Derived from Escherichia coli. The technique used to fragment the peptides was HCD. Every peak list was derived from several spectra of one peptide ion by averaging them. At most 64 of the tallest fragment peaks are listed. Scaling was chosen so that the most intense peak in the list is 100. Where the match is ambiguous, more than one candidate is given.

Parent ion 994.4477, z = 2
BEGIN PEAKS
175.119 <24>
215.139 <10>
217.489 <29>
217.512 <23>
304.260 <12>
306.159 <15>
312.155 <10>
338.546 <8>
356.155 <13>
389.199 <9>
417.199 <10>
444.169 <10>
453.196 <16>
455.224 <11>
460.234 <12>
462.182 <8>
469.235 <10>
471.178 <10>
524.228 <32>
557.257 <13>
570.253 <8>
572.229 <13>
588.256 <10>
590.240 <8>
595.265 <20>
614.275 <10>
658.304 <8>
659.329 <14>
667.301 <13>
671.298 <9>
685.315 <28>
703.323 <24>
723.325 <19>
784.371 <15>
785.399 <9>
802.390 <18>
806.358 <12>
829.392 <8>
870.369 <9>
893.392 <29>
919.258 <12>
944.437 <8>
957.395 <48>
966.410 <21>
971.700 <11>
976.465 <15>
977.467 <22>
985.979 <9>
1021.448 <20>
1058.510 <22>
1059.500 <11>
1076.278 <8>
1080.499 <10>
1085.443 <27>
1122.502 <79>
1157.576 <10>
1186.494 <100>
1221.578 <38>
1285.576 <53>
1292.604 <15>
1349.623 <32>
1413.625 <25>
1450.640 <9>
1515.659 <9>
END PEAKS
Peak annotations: 175.119: y1 +R | 306.159: y2 +M | 453.196: y3 +M(ox) | 524.228: y4 +A | 595.265: y5 +A | 723.325: y6 +Q | 870.369: y7 +M(ox) | 957.395: y8 +S | 1085.443: y9 +Q | 1186.494: y10 +T | 1285.576: y11 +V | 1413.625: y13 +GA | 215.139: b2 +LT | 417.199: b4 +DS | 703.323: b8 | 802.390: b9 +V | 460.234: y4-CH4SO | 659.329: y6-CH4SO | 806.358: y7-CH4SO | 893.392: y8-CH4SO | 1021.448: y9-CH4SO | 1122.502: y10-CH4SO | 1221.578: y11-CH4SO | 1292.604: y12-CH4SO | 1349.623: y13-CH4SO | 312.155: b3-H2O | 557.257: b6-H2O | 614.275: b7-H2O | 685.315: b8-H2O | 784.371: b9-H2O | 389.199: a4
Likeliest peptide: LTDSGTGAVTQSM(ox)QAAM(ox)MR
Est. probability: 85%
Also possible: LTDSGTGAVTQSM(ox)QAAMM(ox)R (15%)
The fragments leave the site open.
Formula: C77H134N24O31S3
Monoisotopic mass: 1986.8809 Da
Matched intensity: 66%
Organism: Escherichia coli
Order not shown by the fragments: L1-T2, D3-S4, G5-T6, G7-A8